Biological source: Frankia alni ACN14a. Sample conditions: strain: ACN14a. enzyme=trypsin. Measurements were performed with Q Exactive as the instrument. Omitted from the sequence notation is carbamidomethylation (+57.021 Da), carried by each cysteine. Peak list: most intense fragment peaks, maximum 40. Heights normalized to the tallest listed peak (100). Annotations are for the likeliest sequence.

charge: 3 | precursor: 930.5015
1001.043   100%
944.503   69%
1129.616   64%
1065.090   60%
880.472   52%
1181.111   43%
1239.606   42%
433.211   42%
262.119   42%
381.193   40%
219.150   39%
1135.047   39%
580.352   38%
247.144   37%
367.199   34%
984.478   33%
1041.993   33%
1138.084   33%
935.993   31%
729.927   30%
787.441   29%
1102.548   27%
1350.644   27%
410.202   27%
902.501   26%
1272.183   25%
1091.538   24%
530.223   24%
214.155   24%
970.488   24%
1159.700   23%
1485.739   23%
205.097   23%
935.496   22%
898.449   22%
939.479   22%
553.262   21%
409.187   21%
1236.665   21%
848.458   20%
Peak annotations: 219.15 (a2+), 247.14 (b2+), 433.21 (b4+), 580.35 (y10++), 729.93 (y13++), 787.44 (y14++), 848.46 (y23+++), 880.47 (y16++), 902.50 (b8+), 935.50 (y17-H2O++), 935.99 (y17-NH3++), 944.50 (y17++), 1001.04 (y18++), 1065.09 (y19++), 1129.62 (y20++), 1159.70 (y10+), 1236.67 (y22++), 1272.18 (y23++)
Top hit: VFADVEKLQADDIADAIAYIVTRPR (0.90)
Mods: none; Formula: C125H201N33O39; Calculated monoisotopic mass: 2788.4759 Da; Mass error: +2.4 ppm; Bonds covered: 11 of 24; Order not shown by the fragments: V1-F2, A10-D11, I13-D15, A16-R25
Probable co-eluting peptide: GFGFISVDGGGPDVFVHYSSIVADGYK (3+, m/z 930.79): 205.10 (b2+), 262.12 (b3+), 367.20 (y3+), 409.19 (b4+), 553.26 (y5+), 939.48 (y9+), 1102.55 (y10+), 1239.61 (y11+), 1485.74 (y13+)